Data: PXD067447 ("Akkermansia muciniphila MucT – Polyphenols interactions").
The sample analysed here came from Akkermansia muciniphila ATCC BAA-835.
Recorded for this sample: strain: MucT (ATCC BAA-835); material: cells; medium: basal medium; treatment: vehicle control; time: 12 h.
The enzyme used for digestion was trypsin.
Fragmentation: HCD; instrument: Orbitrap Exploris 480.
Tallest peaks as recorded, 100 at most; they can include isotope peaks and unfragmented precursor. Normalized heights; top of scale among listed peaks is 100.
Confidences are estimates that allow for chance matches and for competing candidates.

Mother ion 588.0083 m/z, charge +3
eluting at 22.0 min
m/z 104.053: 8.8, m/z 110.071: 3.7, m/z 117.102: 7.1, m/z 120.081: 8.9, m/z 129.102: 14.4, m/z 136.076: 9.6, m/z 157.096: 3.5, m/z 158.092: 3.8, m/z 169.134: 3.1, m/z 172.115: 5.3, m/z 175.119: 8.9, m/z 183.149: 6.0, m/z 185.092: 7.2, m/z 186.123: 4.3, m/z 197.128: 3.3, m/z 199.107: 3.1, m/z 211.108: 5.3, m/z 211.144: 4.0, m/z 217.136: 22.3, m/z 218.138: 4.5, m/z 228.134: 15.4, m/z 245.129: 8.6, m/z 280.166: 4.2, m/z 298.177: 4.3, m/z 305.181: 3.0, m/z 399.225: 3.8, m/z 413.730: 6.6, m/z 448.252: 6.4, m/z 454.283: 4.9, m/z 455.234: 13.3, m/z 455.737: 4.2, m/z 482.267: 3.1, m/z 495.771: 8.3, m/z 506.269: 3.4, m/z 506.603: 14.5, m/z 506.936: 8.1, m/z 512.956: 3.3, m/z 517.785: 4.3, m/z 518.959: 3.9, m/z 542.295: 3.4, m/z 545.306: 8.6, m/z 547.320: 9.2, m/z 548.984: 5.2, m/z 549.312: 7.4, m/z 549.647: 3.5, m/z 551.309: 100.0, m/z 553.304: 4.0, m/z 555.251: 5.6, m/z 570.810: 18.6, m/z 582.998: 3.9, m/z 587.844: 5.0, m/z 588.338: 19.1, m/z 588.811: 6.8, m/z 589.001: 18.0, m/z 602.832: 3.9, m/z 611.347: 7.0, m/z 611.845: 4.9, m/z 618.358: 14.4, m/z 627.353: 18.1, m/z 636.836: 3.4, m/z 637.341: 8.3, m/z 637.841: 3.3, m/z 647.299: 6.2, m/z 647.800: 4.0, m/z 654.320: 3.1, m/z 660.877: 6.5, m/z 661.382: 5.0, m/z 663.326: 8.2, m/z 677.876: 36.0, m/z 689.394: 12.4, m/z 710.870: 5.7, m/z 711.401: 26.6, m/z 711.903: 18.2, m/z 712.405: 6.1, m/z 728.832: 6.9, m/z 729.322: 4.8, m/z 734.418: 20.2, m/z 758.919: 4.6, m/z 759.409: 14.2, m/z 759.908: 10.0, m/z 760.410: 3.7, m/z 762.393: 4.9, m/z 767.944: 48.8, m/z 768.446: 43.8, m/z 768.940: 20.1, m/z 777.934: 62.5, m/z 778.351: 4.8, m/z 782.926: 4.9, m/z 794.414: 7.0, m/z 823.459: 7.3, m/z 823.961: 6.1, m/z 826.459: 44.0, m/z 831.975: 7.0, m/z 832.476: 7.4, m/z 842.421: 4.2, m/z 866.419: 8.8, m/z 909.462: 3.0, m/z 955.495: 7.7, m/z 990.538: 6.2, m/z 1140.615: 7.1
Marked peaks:
immonium H 110.071
y1-NH3 158.092
y1 175.119
b2-NH3 211.108
b2 228.134
y7²⁺ 454.283
y9²⁺ 547.320
y10-NH3²⁺ 602.832
y10²⁺ 611.347
y10²⁺ 13C 611.845
y11²⁺ 660.877
y11²⁺ 13C 661.382
y12²⁺ 711.401
y12²⁺ 13C 711.903
y12²⁺ 13C2 712.405
y13²⁺ 767.944
y13²⁺ 13C 768.446
y14-NH3²⁺ 823.459
y14-NH3²⁺ 13C 823.961
y14²⁺ 831.975
y14²⁺ 13C 832.476
Proposed sequence: VQLTVQADRHNIVIR (prob. 0.99)
Elemental formula: C76H132N26O22; Monoisotopic mass: 1761.0009 Da; Intensity explained: 24%; Bonds covered: 8 of 14; Protein: histidine kinase (Amuc_1727, B2UMI9); Protein positions: 460-474; Species: Akkermansia muciniphila
Looks chimeric with: IPSLTLGKEHAAVSVSR (3+), giving b2 211.144, b3 298.177, y4 448.252, y6 618.358, y7 689.394, y9 955.495, y11 1140.615